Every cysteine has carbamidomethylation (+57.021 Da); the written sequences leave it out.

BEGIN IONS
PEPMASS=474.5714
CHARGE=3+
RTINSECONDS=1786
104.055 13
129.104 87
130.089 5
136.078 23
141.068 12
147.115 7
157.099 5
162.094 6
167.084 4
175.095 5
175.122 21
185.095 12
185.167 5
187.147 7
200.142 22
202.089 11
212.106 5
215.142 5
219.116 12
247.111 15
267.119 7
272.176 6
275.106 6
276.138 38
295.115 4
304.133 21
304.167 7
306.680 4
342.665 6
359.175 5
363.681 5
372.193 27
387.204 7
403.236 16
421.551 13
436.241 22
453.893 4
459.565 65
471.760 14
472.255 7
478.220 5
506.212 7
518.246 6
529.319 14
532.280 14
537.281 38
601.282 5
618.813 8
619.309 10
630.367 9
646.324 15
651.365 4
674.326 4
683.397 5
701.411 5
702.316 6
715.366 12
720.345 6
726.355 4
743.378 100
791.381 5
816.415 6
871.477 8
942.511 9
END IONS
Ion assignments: none made
Putative peptide: unidentified

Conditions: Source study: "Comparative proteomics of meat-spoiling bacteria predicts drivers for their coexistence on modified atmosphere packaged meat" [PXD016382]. Conditions of this sample: material: bacterial cells; medium: meat simulation medium; time: exponential growth phase. Digestion protease: trypsin. MS instrument: Q Exactive HF-X | fragmentation: HCD.